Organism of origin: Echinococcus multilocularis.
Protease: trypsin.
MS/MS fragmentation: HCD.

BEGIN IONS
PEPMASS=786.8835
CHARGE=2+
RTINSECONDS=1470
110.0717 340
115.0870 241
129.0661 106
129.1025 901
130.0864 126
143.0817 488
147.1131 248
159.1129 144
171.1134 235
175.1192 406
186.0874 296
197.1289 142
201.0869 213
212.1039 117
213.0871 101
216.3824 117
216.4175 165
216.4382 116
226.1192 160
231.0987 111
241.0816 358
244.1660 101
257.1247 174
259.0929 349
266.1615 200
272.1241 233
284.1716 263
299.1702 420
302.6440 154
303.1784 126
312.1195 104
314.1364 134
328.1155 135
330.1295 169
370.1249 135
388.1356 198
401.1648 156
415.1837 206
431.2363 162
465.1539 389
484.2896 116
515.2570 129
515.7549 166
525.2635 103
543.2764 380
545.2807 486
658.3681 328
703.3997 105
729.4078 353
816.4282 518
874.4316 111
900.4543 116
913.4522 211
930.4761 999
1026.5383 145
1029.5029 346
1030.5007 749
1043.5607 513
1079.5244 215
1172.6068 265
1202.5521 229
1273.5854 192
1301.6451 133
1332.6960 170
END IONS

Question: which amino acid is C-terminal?
R (arginine).

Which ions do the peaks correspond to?
mz,ion
115.0870,a2
143.0817,b2
175.1192,y1
272.1241,b3
299.1702,int ALN
303.1784,y2
312.1195,int AEE-H2O
330.1295,int AEE
370.1249,int EEE-H2O
388.1356,int EEE
401.1648,b4
431.2363,y3
545.2807,y4
658.3681,y5
729.4078,y6
816.4282,y7
913.4522,y8-NH3
930.4761,y8
1026.5383,y9-NH3
1043.5607,y9
1172.6068,y10
1301.6451,y11

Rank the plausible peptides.
  AAEEELNSALNQQR - confident, 99%